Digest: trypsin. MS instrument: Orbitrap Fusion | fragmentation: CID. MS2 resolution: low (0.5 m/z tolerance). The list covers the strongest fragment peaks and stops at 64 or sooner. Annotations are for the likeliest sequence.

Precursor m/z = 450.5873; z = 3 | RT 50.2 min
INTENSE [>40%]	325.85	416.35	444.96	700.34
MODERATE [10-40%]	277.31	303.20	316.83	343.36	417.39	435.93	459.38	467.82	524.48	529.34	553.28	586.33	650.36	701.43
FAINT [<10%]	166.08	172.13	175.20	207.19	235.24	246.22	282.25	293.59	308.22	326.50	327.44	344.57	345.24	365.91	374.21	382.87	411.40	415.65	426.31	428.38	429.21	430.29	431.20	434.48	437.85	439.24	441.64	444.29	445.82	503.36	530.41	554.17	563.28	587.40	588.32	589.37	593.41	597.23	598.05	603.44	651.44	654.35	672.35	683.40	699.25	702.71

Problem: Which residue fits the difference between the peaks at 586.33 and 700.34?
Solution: Peak-to-peak difference 114.01; matches asparagine (N), residue mass 114.04.

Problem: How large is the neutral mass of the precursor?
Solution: 1348.740 Da; that is (m/z − 1.00728) times 3.

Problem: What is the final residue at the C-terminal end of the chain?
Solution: Arginine, i.e. R.

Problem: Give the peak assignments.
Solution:
175.20  y1
303.20  y2
416.35  y3
553.28  y4
277.31  y4^2
650.36  y5
325.85  y5^2
503.36  y9^2
345.24  b1
529.34  b3
586.33  b4
700.34  b5
524.48  b8^2
588.32  b9^2
467.82  y8^2 or b7^2
444.96  prec-H2O^3
417.39  y3+i
530.41  b3+i
554.17  y4+i
587.40  b4+i
651.44  y5+i
701.43  b5+i

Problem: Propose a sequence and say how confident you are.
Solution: [+229.1629]-DALGNPHLQR
Assignment confidence: 99%

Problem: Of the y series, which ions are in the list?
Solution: y1, y2, y3, y4, y5 and y9.

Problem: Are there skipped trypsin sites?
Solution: Zero missed sites.